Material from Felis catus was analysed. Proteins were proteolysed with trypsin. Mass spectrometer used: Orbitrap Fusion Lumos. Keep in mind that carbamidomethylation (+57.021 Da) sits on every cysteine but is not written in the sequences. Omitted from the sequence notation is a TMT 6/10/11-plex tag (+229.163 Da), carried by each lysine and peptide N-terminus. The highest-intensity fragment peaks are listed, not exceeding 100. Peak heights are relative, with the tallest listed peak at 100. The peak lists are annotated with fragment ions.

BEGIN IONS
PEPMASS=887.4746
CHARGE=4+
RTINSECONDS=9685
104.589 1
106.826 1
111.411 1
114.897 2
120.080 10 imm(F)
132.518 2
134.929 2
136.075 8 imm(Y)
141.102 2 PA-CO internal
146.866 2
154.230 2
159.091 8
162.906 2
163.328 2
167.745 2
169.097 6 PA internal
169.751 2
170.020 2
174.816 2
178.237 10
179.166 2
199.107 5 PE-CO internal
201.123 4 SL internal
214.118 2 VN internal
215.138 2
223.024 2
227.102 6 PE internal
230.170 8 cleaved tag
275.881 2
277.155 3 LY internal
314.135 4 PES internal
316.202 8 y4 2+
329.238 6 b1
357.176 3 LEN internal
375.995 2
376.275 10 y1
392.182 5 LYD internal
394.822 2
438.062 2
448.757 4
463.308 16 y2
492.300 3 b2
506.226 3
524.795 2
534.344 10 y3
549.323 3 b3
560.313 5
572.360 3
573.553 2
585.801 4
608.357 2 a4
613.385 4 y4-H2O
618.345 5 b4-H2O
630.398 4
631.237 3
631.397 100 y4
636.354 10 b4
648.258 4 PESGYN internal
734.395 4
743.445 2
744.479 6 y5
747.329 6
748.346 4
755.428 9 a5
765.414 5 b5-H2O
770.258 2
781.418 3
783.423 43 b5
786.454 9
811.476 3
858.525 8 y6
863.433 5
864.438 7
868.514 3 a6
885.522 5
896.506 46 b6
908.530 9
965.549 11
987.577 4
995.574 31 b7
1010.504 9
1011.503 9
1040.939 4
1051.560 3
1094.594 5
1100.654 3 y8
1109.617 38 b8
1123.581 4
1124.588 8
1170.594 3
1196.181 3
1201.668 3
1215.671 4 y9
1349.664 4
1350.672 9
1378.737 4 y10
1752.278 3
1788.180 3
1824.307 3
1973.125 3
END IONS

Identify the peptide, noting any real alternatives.
VYGSFLVNPESGYNVSLLYDLENLPASK
Assignment confidence: confident
Looks chimeric with: EFVEEFIWPAIQSSALYEDR, charge 3, m/z 886.78; its peaks: 734.395 = b4; 863.433 = b5; 1010.504 = b6; 1123.581 = b7; 1349.664 = y12